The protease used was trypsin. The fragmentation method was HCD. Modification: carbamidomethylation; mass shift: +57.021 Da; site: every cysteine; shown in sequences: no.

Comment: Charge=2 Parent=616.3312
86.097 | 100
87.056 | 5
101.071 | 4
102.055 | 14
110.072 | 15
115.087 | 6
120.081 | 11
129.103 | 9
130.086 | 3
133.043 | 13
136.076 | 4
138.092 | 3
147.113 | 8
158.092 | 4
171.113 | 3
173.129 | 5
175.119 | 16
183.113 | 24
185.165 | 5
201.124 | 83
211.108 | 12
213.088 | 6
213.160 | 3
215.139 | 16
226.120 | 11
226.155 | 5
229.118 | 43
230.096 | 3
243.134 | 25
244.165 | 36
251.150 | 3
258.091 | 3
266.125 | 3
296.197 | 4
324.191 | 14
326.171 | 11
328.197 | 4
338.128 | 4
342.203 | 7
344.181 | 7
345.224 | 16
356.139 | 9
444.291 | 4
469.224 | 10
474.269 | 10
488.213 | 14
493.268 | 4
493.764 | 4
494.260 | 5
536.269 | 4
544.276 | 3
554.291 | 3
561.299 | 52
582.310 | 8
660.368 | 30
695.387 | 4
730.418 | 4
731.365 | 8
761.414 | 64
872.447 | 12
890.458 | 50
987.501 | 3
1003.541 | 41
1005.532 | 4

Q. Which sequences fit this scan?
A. EVLETVSEGLR
Match confidence: 99%

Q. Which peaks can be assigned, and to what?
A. 175.119 is y1, 345.224 is y3, 474.269 is y4, 561.299 is y5, 660.368 is y6, 761.414 is y7, 890.458 is y8, 1003.541 is y9, 229.118 is b2, 342.203 is b3, 158.092 is y1-NH3, 328.197 is y3-NH3, 544.276 is y5-NH3, 872.447 is y8-H2O, 493.268 is y9-H2O 2+, 493.764 is y9-NH3 2+, 211.108 is b2-H2O, 324.191 is b3-H2O, 102.055 is a1, 201.124 is a2, 171.113 is int(GL), 185.165 is int(VL-CO), 213.160 is int(VL), 215.139 is int(LE-CO), 243.134 is int(LE), 326.171 is int(LET-H2O), 344.181 is int(LET), 86.097 is immonium L/I
Looks chimeric with: MSHLILSGNCPQFDPK (3+, m/z 615.30): 147.113 is y1, 244.165 is y2, 356.139 is b3, 469.224 is b4, 582.310 is b5, 695.387 is b6